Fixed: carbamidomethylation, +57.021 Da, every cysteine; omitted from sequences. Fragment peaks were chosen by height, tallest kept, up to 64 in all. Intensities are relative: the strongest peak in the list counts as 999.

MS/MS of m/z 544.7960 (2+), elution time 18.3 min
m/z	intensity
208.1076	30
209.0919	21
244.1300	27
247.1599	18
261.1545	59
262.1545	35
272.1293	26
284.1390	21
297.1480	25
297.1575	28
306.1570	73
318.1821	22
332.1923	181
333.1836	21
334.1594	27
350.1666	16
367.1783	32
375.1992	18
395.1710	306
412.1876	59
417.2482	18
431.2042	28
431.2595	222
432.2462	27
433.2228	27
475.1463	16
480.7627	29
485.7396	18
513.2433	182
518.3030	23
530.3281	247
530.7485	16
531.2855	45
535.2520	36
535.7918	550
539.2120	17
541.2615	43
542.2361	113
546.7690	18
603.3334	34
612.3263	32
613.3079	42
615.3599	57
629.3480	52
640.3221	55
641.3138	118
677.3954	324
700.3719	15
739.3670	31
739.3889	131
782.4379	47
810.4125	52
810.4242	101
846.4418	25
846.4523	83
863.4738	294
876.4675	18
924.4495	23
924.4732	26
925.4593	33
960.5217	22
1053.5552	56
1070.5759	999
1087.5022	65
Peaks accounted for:
  261.1545 y2
  332.1923 y3
  431.2595 y4
  530.3281 y5
  677.3954 y6
  863.4738 y7
  960.5217 y8
  480.7627 y8 2+
  244.1300 y2-NH3
  846.4523 y7-NH3
  208.1076 b2-H2O
  209.0919 b2-NH3
  395.1710 b3-NH3
  542.2361 b4-NH3
  640.3221 b5-H2O
  739.3889 b6-H2O
  810.4242 b7-H2O
  924.4732 b8-H2O
  925.4593 b8-NH3
  535.7918 prec-H2O 2+
  284.1390 int(PW)
  417.2482 int(FVVA)
  431.2042 int(PWF)
  433.2228 int(WFV)
Best match: QPWFVVANK, probability 0.99
Theoretical neutral mass: 1087.5815 Da; Matched intensity: 54%; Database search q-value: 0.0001

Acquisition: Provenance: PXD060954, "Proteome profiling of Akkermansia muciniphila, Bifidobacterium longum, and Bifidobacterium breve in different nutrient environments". Sample source (organism): Akkermansia muciniphila ATCC BAA-835. Sample conditions: strain: ATCC BAA-835; treatment: monoculture; medium: BHI base medium; material: cell pellet; time: 24 h. Enzymatic digestion was performed using trypsin. MS used: timsTOF Pro.